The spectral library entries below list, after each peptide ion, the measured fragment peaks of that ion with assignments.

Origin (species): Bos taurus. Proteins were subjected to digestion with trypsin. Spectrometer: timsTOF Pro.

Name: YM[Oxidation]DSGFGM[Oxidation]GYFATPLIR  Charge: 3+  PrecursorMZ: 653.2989
(817.49 100) y(7)
(670.43 84) y(6)
(599.39 56) y(5)
(978.33 47) b(9)
(498.34 40) y(4)
(1939.90 18)
(461.16 16)
(1114.41 16)
(774.28 16) b(7)
(557.20 15)
(1304.63 15)
(1939.89 15)
(717.25 14) b(6)
(618.35 11)
(1037.58 11) y(9)
(570.19 11) b(5)
(641.37 11)
(630.74 10)
(914.35 9)
(400.25 8)
(610.64 8)
(610.94 8)
(641.07 8)
(1141.38 7) b(10)
(601.24 7)
(434.24 7)
(632.30 7)
(632.86 7)
(813.74 6)
(597.27 6)
(962.81 6)
(775.40 6)
(924.32 6)
(768.92 6)
(831.38 6)
(513.17 6) b(4)
(525.23 6)
(535.23 6)
(617.29 5)
(842.94 5)
(921.30 5) b(8)
(567.28 5)
(1004.55 5)
(288.21 5)
(477.21 5)
(774.26 5)
(946.51 5)
(409.25 5) y(7)²⁺
(801.06 5)
(548.22 5)
(532.76 4)
(953.49 4)
(522.22 4)
(552.16 4)
(1046.01 4)
(416.18 4)
(733.42 4)
(674.35 4)
(685.27 4)
(1068.40 4)
(523.76 4)
(577.29 4)
(632.40 4)
(739.37 4)
Estimated probability: 99%